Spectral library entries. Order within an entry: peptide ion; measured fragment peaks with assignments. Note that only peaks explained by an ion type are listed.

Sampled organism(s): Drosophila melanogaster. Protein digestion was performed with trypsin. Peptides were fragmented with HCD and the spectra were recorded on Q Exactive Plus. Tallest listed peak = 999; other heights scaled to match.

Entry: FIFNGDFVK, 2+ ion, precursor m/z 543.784
84.081, int 116 = Imm-K-17;
86.097, int 999 = Imm-L/I;
87.056, int 37 = Imm-N;
120.081, int 529 = Imm-F;
129.102, int 176 = y1-18;
130.087, int 59 = y1-17;
147.113, int 100 = y1;
233.165, int 445 = a2;
261.160, int 84 = b2;
393.249, int 25 = y3;
434.168, int 26 = int FNGD;
565.299, int 31 = y5;
679.343, int 52 = y6;
826.410, int 293 = y7;
939.494, int 26 = y8
Estimated confidence: 99%

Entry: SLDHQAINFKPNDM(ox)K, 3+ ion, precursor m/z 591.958
129.102, int 999 = y1-18;
130.086, int 100 = y1-17;
147.113, int 232 = y1;
173.129, int 527 = a2;
201.124, int 126 = b2;
230.150, int 170 = y2-64;
294.148, int 427 = y2;
327.129, int 181 = int PND;
453.209, int 88 = b4;
486.910, int 136 = y12(3+);
556.273, int 375 = y5-64;
570.626, int 332 = p-64(3+);
581.269, int 143 = b5;
585.954, int 113 = p-18(3+);
620.271, int 645 = y5;
652.304, int 316 = b6;
729.860, int 103 = y12(2+);
740.864, int 268 = b13(2+);
755.376, int 97 = y13-64(2+);
765.387, int 196 = b7;
787.373, int 117 = y13(2+);
879.432, int 198 = b8;
1009.478, int 112 = y8;
1026.501, int 241 = b9
Estimated confidence: 99%

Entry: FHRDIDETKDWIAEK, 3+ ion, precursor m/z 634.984
147.113, int 889 = y1;
258.145, int 453 = y2-18;
276.155, int 328 = y2;
285.135, int 280 = b2;
347.193, int 519 = y3;
392.691, int 425 = b6(2+);
445.243, int 230 = y7(2+);
457.213, int 372 = b7(2+);
460.276, int 254 = y4;
495.766, int 457 = y8(2+);
551.283, int 430 = y9-18(2+);
556.261, int 247 = b4;
620.293, int 180 = b10-18(2+);
628.980, int 425 = p-18(3+);
629.305, int 900 = b10(2+);
646.357, int 333 = y5;
722.341, int 173 = b11(2+);
761.382, int 867 = y6;
778.877, int 202 = b12(2+);
784.374, int 999 = b6;
805.389, int 169 = b13-18(2+);
814.394, int 329 = b13(2+);
878.923, int 282 = b14(2+);
889.483, int 336 = y7;
913.417, int 646 = b7;
996.455, int 200 = b8-18;
1014.466, int 317 = b8
Estimated confidence: 99%

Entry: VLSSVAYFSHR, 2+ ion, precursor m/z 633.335
110.072, int 363 = Imm-H;
120.081, int 123 = Imm-F;
136.076, int 95 = Imm-Y;
175.119, int 343 = y1;
185.165, int 932 = a2;
201.123, int 104 = int LS;
213.160, int 642 = b2;
300.192, int 96 = b3;
369.213, int 239 = b4-18;
390.693, int 87 = y6(2+);
399.211, int 220 = y3;
527.260, int 283 = y9(2+);
546.280, int 196 = y4;
583.803, int 217 = y10(2+);
709.344, int 371 = y5;
780.378, int 908 = y6;
879.447, int 256 = y7;
966.476, int 284 = y8;
1053.512, int 999 = y9
Estimated confidence: 99%

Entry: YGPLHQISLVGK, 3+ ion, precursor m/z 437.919
110.072, int 147 = Imm-H;
129.102, int 176 = y1-18;
130.087, int 54 = y1-17;
136.076, int 999 = Imm-Y;
147.113, int 128 = y1;
155.082, int 53 = int GP;
173.129, int 47 = int IS-28;
186.124, int 49 = y2-18;
193.097, int 94 = a2;
201.123, int 124 = int IS;
204.134, int 222 = y2;
221.092, int 92 = b2;
303.203, int 73 = y3;
364.558, int 60 = y10(3+);
416.287, int 47 = y4;
441.264, int 188 = y8(2+);
503.319, int 101 = y5;
546.333, int 130 = y10(2+);
566.332, int 40 = y11-17(2+);
574.843, int 299 = y11(2+);
616.403, int 52 = y6;
744.462, int 57 = y7;
881.520, int 54 = y8
Estimated confidence: 99%